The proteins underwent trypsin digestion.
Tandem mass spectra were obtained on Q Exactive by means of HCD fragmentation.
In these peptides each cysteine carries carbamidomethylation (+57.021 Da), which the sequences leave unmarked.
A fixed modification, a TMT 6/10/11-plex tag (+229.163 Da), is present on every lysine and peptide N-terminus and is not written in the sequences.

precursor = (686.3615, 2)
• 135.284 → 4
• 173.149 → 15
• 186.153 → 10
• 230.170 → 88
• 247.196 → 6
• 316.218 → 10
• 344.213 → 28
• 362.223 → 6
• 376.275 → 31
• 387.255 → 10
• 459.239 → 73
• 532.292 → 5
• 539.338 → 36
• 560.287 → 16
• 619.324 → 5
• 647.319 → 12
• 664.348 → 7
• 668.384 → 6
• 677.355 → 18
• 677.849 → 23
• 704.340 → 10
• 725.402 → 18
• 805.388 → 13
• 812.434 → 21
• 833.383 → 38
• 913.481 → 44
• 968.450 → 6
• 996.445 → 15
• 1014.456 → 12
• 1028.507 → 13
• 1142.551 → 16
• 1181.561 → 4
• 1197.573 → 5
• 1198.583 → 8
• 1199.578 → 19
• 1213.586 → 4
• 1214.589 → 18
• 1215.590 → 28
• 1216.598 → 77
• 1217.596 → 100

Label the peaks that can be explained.
y1+: 376.275
y2+: 539.338
y3+: 668.384
y4+: 725.402
y5+: 812.434
y6+: 913.481
y7+: 1028.507
b1+: 344.213
b2+: 459.239
b3+: 560.287
b4+: 647.319
b5+: 704.340
b6+: 833.383
b7+: 996.445
a1+: 316.218
a3+: 532.292
a4+: 619.324
a6+: 805.388
a7+: 968.450
parent-H2O++: 677.355
parent-NH3++: 677.849
tag ion: 230.170

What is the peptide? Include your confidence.
NDTSGEYK (prob. 99%)

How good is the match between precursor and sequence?
Compared with the calculated m/z (686.3615), the error amounts to +0.1 ppm.

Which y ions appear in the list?
y1, y2, y3, y4, y5, y6 and y7.

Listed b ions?
b1, b2, b3, b4, b5, b6 and b7.

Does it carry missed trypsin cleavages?
None present.